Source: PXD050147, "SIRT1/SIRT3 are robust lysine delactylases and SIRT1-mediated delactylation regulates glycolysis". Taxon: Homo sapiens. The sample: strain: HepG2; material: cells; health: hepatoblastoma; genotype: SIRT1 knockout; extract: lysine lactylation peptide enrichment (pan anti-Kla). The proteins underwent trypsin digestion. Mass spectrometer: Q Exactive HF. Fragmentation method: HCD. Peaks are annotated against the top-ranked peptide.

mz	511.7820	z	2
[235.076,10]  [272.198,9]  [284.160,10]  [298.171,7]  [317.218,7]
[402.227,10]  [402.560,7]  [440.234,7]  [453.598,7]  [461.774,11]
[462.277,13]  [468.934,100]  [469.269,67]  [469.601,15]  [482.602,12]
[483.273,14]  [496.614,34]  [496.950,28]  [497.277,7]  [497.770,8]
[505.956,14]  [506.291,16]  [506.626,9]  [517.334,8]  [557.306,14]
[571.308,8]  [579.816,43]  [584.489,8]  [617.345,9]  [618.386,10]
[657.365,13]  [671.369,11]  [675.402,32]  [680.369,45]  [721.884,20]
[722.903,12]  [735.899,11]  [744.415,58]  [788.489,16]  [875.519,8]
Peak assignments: [(235.08, "b2"), (284.16, "b3-CH4SO"), (317.22, "y3"), (517.33, "y4"), (618.39, "y5"), (675.40, "y6"), (788.49, "y7"), (875.52, "y8")]
Possible peptides:
1. M(+15.99)SLGTK(+72.02)GLK, outside chance
Measured neutral mass: 1021.549 Da